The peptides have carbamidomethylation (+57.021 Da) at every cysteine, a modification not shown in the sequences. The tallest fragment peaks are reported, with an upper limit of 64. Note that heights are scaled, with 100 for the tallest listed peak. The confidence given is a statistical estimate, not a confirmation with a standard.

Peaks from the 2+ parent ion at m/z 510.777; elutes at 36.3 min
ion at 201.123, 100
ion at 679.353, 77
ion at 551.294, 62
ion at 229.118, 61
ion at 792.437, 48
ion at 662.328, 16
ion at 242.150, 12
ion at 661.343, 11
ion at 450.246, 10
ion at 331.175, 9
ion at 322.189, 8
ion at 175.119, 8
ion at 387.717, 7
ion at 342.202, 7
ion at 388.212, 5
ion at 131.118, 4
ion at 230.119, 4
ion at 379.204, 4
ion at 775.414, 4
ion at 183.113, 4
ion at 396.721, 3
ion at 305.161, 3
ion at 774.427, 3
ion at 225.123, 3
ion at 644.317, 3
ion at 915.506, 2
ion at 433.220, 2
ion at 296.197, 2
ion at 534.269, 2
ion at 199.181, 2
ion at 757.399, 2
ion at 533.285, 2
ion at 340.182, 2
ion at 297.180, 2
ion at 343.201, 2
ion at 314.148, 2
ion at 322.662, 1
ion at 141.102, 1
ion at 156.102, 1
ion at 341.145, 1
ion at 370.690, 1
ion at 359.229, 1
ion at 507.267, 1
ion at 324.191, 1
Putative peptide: DLLQTQFR
Probability: 99%
Calculated monoisotopic mass: 1019.5400 Da | Backbone bonds with an ion: 6 of 7 | Order not fixed by the main ion series: D1-L2
Explained peaks: 175.119 y1; 322.189 y2; 450.246 y3; 551.294 y4; 679.353 y5; 340.182 y5(2+); 792.437 y6; 396.721 y6(2+); 229.118 b2; 342.202 b3; 305.161 y2-NH3; 433.220 y3-NH3; 533.285 y4-H2O; 534.269 y4-NH3; 661.343 y5-H2O; 662.328 y5-NH3; 331.175 y5-H2O(2+); 774.427 y6-H2O; 775.414 y6-NH3; 387.717 y6-H2O(2+); 388.212 y6-NH3(2+); 324.191 b3-H2O; 201.123 a2; 242.150 int LQ

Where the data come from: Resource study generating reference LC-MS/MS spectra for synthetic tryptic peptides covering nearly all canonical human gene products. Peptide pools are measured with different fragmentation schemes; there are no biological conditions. Experimental condition: run type: standard. Fragmentation was carried out by HCD. Material: synthetic peptides.